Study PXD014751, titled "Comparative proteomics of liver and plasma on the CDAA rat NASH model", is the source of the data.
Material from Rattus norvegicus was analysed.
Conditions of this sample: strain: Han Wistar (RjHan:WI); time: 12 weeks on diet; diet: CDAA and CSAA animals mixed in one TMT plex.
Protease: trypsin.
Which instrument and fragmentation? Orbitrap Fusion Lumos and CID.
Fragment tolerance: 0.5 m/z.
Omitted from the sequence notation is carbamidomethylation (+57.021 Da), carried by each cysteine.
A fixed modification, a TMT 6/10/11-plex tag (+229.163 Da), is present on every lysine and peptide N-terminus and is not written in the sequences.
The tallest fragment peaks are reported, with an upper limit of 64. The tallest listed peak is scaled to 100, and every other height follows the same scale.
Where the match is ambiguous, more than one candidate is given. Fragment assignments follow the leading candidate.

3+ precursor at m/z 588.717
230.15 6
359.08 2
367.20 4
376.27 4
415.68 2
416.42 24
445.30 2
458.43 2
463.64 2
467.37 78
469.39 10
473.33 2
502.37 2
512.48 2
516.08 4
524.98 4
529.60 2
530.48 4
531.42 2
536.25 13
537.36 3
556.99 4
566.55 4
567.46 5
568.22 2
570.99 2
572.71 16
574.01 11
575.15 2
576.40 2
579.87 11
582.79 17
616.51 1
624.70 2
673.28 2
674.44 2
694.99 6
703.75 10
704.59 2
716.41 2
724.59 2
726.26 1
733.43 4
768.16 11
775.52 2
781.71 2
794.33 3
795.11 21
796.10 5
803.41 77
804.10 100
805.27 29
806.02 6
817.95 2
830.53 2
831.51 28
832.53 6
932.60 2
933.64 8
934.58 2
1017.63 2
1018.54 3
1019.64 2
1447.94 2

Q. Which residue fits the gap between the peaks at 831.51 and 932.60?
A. Gap: 101.09 | Match: threonine (T) | Residue mass: 101.05

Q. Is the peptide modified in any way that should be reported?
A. No, none.

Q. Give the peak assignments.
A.
y(1)	376.27
y(2)	733.43
y(2) 2+	367.20
y(4)	933.64
y(4) 2+	467.37
y(5) 2+	524.98
y(6) 2+	703.75
y(6) 3+	469.39
b(3)	831.51
b(3) 2+	416.42
b(4)	932.60
a(3)	803.41
parent-H2O 3+	582.79
y(4) iso1	934.58

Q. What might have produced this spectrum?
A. EKDTVKK (99%)

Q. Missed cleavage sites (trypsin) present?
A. Number missed: 2, directly after K2 and K6.

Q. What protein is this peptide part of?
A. Ribosome-binding protein 1 (Rrbp1, F1M853), residues 1427 to 1433.

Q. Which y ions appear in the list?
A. y1, y2, y4, y5 and y6.